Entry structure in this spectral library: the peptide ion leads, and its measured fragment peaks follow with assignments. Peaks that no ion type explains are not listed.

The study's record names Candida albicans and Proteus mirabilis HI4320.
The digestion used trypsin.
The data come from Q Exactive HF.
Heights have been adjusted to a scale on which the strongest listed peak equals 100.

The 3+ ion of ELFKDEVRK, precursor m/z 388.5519
120.081 80 imm F
129.102 100 y1-H2O
130.087 14 y1-NH3
147.113 17 y1
215.138 19 a2
257.161 5 y4-H2O(2+)
276.169 6 int FK
286.185 6 y2-NH3
303.212 9 y2
402.282 18 y3
513.314 6 y4-H2O
531.325 14 y4
628.341 6 y5-H2O
629.330 8 y5-NH3
646.352 49 y5
774.444 7 y6
Certainty: 99%

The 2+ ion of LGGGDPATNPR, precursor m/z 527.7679
141.102 3 int PA-CO
143.118 8 a2
158.091 2 y1-NH3
169.097 5 int PA
171.113 16 b2
172.072 6 int GGG
175.118 6 y1
228.134 5 b3
230.077 5 int GGD
255.144 10 y2-NH3
270.144 2 int PAT
272.171 13 y2
287.098 15 int GGGD
328.179 3 y6(2+)
369.186 4 y3-NH3
372.187 2 a5
384.188 4 int PATN
386.215 5 y3
400.183 5 b5
487.261 10 y4
558.298 13 y5
637.343 3 y6-H2O
638.325 4 y6-NH3
655.351 100 y6
770.375 2 y7
884.419 6 y9
941.442 14 y10
Certainty: 99%

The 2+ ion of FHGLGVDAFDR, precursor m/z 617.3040
120.081 37 imm F
158.092 10 y1-NH3
167.093 5 int HG-CO
171.113 4 int GL
175.119 67 y1
195.088 23 int HG
228.134 6 int GLG
257.140 39 a2
272.125 5 int GVD
273.119 11 y2-NH3
285.135 100 b2
308.171 5 int HGL
324.146 4 b3-H2O
334.142 4 int DAF
342.156 32 b3
420.191 7 y3-NH3
437.215 5 y3
508.252 61 y4
606.256 4 y5-NH3
623.277 7 y5
722.353 4 y6
762.348 5 y7-NH3
779.370 31 y7
892.454 15 y8
932.446 4 y9-NH3
949.474 79 y9
Certainty: 99%